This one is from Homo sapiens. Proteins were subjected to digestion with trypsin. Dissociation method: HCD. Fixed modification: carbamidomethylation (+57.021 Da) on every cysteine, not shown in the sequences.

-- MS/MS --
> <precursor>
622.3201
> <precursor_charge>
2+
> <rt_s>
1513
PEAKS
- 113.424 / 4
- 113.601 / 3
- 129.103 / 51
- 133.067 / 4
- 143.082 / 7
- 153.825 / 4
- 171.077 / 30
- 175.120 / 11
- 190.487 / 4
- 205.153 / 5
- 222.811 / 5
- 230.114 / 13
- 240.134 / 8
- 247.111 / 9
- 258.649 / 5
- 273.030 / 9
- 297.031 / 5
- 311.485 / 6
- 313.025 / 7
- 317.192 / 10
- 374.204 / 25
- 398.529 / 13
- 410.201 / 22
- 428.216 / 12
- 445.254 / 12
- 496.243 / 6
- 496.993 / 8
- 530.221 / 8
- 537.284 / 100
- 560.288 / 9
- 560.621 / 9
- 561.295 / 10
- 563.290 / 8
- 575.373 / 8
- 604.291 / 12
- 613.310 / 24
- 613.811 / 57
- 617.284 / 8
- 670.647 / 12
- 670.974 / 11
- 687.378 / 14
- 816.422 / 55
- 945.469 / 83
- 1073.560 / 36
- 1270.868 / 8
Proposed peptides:
  (+42.01)-QKEEELQAAR [almost certain]
Precursor mass error: +4.2 ppm; Intensity explained: 61%; Cleavages seen: 7 of 9; Taxon: Homo sapiens; Residues the ladder does not order: E5-L6
Fragment ions: y9^2 = 537.284, y8 = 945.469, p-NH3^2 = 613.811, y7 = 816.422, y9 = 1073.560, b1 = 171.077, p-H2O^2 = 613.310, b3-H2O = 410.201, y6 = 687.378, y4 = 445.254, b3 = 428.216, y1 = 175.120, y3 = 317.192, a1 = 143.082